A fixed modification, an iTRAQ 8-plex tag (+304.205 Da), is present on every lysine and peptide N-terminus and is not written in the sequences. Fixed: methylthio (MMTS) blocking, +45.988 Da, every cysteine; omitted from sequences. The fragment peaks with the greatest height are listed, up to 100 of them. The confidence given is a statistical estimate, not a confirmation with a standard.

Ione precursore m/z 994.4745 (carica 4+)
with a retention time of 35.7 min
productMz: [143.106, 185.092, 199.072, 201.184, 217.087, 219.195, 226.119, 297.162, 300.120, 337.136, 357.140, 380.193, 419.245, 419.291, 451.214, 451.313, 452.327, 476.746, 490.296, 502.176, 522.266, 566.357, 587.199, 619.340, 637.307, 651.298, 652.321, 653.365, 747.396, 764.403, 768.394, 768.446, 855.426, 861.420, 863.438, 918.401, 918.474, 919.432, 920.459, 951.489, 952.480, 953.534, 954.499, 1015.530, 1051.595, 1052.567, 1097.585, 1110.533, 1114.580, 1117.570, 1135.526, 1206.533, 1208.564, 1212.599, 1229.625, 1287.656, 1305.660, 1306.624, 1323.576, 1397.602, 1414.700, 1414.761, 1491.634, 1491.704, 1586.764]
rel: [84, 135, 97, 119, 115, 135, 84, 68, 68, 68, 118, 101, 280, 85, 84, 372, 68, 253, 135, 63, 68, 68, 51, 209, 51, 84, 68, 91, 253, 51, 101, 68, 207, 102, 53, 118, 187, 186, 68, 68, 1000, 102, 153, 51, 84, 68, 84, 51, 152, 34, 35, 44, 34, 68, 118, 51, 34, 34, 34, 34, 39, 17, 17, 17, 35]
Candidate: NAEQNGPVDGQGDNPGPQAAEQGTDTAVPSDSDK
Probability correct: 0.90
Other contenders: none
Mods: only the fixed ones; Elemental formula: C148[13C]14H256N48[15N]2O66; Theoretical neutral mass: 3973.8623 Da; Matched intensity: 55%; Protein match: Heat shock 70 kDa protein 4 (HSPA4, P34932); Protein's organism: Homo sapiens
Interpreted peaks:
185.092 int PS
226.119 int PQ
300.120 int PSD
380.193 int PGPQ
451.313 y1
476.746 y6++
490.296 b2
502.176 int PSDSD
522.266 int PGPQAA
619.340 b3
653.365 y3
747.396 b4
768.394 y4
855.426 y5
861.420 b5
918.474 b6
952.480 y6
1015.530 b7
1114.580 b8
1212.599 b9-NH3
1229.625 b9
1414.700 b11
1586.764 b13

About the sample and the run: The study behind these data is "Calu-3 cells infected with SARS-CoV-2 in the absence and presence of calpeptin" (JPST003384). Sample origin: Homo sapiens. The sample: strain: Calu-3; material: cells. Digestion enzyme: trypsin. The instrument used was TripleTOF 5600.